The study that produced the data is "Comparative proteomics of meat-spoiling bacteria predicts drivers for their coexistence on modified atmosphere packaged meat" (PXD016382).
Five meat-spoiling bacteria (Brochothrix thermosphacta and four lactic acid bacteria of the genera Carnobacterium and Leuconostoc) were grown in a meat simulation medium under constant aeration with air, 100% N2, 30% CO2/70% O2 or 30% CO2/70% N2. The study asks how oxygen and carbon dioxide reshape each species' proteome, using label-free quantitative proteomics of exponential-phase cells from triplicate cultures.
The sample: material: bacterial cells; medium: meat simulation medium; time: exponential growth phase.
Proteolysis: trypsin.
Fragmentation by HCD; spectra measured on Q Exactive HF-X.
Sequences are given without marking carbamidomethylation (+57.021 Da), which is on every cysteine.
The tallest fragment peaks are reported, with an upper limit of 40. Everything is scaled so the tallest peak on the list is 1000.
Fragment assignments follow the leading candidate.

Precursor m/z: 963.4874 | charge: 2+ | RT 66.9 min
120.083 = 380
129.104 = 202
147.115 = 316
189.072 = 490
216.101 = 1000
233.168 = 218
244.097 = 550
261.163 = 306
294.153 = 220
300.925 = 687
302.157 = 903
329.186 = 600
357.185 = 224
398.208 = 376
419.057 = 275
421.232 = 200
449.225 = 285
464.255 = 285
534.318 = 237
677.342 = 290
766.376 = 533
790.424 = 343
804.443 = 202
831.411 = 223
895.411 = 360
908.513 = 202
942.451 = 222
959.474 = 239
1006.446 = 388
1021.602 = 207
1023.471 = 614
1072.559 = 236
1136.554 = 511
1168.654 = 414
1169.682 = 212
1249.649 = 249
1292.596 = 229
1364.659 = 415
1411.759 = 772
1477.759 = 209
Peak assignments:
147.115: y1
294.153: y2
464.255: y4
766.376: y7
895.411: y8
1023.471: y9
1136.554: y10
1249.649: y11
1364.659: y12
1477.759: y13
189.072: b2
302.157: b3
449.225: b4
677.342: b6
790.424: b7
129.104: y1-H2O
831.411: y8-CH4SO
959.474: y9-CH4SO
1006.446: y9-NH3
1072.559: y10-CH4SO
421.232: a4
233.168: internal LF-CO
261.163: internal LF
120.083: imm. F
Top candidate: GMLFLDLIQEGNMGLM[Oxidation]K
Est. probability: 90%
Runners-up: -
PTMs: oxidation on M16
Formula: C84H140N20O25S3
Calculated mass: 1924.9461 Da
Precursor error: +7.4 ppm
Measured neutral mass: 1924.960 Da
Stretches of unproven order: G1-M2, G11-M13, G14-L15